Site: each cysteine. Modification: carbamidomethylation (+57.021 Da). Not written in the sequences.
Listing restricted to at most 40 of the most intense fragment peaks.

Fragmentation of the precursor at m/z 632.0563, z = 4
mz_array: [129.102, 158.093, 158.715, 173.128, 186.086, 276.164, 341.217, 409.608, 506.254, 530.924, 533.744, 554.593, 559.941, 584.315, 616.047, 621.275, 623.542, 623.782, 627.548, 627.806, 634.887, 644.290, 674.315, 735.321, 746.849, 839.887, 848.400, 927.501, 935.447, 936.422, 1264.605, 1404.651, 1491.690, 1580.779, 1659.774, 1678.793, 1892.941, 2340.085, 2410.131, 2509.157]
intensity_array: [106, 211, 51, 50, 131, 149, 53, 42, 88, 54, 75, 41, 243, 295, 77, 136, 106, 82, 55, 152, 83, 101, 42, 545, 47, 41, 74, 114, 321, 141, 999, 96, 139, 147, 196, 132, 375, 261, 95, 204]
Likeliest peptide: NASKQDGPM(+15.99)PKPHSVSLNDTETR
Probability: 90%
Theoretical neutral mass: 2524.1976 Da; Precursor mass error: -0.6 ppm; Explained intensity: 50%; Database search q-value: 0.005; From protein: Vesicle-associated membrane protein-associated protein A (VAPA, Q9P0L0); Location: 151-173; Species: Homo sapiens; Neutral mass: 2524.196 Da; Cleavage: one end was not made by the enzyme
Matched peaks:
735.321 → y6+
935.447 → y8+
2340.085 → y21+
559.941 → b16+++
158.093 → a2+
1659.774 → b16-H2O+
627.806 → parent-NH3++++
276.164 → y2+
1580.779 → y14+
1491.690 → b14+
621.275 → y5+
186.086 → b2+
644.290 → b6+
1404.651 → b13+
506.254 → y4+
616.047 → parent-CH4SO++++
848.400 → y7+
627.548 → parent-H2O++++
530.924 → b15+++

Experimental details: In terms of species, the sample is from Homo sapiens. Sample conditions: strain: HCT116; material: cells; treatment: DSP crosslinking; extract: immunoprecipitation, on-bead tryptic digest. The peptides come from proteins digested with trypsin. The peptides were measured on Q Exactive Plus. Fragment peaks have been charge-reduced to 1+ wherever their charge could be determined.